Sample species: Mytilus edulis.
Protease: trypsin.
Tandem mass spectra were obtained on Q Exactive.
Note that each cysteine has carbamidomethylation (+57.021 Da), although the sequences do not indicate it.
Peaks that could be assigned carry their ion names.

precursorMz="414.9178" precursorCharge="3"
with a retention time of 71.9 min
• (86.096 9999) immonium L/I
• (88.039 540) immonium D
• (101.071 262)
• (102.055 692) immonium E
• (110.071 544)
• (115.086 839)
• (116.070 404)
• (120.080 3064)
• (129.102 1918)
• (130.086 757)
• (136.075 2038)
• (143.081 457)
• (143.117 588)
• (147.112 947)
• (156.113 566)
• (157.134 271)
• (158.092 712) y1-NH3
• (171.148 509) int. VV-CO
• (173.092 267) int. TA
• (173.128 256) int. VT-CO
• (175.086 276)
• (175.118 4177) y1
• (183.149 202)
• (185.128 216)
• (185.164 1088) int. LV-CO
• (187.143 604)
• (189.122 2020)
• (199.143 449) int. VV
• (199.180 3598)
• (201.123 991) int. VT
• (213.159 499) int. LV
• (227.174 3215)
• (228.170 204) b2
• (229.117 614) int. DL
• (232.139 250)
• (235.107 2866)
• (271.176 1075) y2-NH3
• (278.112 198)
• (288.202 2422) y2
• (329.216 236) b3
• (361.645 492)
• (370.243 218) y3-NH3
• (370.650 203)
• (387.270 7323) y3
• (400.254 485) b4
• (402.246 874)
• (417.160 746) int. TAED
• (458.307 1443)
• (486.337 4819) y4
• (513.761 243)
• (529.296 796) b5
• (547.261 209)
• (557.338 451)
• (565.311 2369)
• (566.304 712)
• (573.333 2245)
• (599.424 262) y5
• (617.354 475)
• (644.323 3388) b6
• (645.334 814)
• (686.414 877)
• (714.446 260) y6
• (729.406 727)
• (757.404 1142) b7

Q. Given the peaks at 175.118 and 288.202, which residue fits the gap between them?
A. Delta = 113.084; match: leucine or isoleucine (L/I) (residue mass 113.084).

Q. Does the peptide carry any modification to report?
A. Modifications to report: none.

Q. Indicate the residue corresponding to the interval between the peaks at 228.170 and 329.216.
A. The distance between the peaks is 101.046, which fits the residue mass of threonine (T), 101.048.

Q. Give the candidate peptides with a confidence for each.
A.
* KVTAEDLVVLR	99%